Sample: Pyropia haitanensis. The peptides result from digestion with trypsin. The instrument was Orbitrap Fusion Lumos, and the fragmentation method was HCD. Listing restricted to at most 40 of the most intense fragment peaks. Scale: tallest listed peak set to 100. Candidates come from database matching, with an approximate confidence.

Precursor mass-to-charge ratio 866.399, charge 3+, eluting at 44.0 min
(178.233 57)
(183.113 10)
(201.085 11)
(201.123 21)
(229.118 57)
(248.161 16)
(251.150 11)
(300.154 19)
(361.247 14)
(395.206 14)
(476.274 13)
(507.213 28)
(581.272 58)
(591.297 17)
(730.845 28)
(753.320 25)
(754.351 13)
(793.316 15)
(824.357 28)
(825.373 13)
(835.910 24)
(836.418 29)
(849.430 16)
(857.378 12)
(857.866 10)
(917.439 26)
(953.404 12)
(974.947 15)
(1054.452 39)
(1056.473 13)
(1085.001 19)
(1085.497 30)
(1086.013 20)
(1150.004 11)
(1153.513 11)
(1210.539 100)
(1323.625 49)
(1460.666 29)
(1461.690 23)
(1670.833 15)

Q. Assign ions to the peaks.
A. 395.206: y3 | 581.272: y5 | 753.320: y7 | 824.357: y8 | 953.404: y9 | 1054.452: y10 | 1153.513: y11 | 1210.539: y12 | 1323.625: y13 | 1460.666: y14 | 730.845: y14²⁺ | 1670.833: y16 | 835.910: y16²⁺ | 917.439: y17²⁺ | 974.947: y18²⁺ | 1056.473: y19²⁺ | 1085.001: y20²⁺ | 229.118: b2 | 300.154: b3 | 507.213: y4-NH3 | 201.123: a2 | 251.150: int IH | 836.418: y16²⁺ M+1 | 1085.497: y20²⁺ M+1

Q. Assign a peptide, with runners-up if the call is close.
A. LDAEGYDYPIHLGVTEAGDGEYGR
Estimated probability: 0.99

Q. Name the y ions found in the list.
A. y3, y5, y7, y8, y9, y10, y11, y12, y13, y14, y16, y17, y18, y19 and y20.

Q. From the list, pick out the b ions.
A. b2 and b3.

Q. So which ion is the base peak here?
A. At m/z 1210.539: y12, corresponding to the last 12 residues (GVTEAGDGEYGR), charge 1+.

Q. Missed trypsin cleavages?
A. Zero.